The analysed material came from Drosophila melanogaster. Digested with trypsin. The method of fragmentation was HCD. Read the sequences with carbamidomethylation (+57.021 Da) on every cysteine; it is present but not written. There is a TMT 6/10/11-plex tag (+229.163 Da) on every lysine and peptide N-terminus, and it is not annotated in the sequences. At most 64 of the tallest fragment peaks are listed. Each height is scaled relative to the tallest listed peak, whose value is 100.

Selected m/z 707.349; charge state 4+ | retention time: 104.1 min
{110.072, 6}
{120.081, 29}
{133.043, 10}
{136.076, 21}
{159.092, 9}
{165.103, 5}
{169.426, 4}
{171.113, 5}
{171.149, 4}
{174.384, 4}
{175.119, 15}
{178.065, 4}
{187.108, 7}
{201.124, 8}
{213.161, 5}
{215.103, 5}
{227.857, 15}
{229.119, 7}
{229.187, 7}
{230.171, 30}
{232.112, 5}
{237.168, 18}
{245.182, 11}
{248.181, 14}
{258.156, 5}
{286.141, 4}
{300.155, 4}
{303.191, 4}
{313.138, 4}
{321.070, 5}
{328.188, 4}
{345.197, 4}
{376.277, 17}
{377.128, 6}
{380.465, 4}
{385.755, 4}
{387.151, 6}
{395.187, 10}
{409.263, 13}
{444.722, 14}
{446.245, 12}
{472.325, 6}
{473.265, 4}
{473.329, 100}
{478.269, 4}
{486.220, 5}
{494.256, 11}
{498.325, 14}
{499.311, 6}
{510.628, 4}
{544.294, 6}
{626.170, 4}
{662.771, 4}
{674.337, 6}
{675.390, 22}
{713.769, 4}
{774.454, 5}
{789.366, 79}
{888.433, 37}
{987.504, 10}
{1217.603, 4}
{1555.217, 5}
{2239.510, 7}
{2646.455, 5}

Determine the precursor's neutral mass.
2825.367 Da; that is (m/z − 1.00728) times 4.

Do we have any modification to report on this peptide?
Nope.

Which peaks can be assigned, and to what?
* 120.081 = imm F
* 133.043 = imm C(cam)
* 187.108 = int(VS)
* 201.124 = int(VE-CO)
* 213.161 = int(VI)
* 215.103 = int(DV)
* 229.119 = int(VE)
* 230.171 = tag ion
* 237.168 = y2 2+
* 286.141 = int(ADV)
* 300.155 = int(VEA)
* 321.070 = int(CC)
* 328.188 = int(VVE)
* 345.197 = b1
* 376.277 = y1
* 387.151 = int(EAAD)
* 446.245 = b2
* 473.329 = y2
* 674.337 = b4
* 675.390 = y4
* 774.454 = y5
* 789.366 = b5
* 888.433 = b6
* 987.504 = b7

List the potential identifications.
1) DTPMDVVEAADVIFCCVSDPK 0.99

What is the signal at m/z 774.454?
At m/z 774.454: y5, corresponding to the last 5 residues (VSDPK), charge 1+.

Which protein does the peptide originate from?
Cytokine-like nuclear factor N-PAC (Ndf, Q8T079), residues 363 to 383.

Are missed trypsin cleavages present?
No missed sites.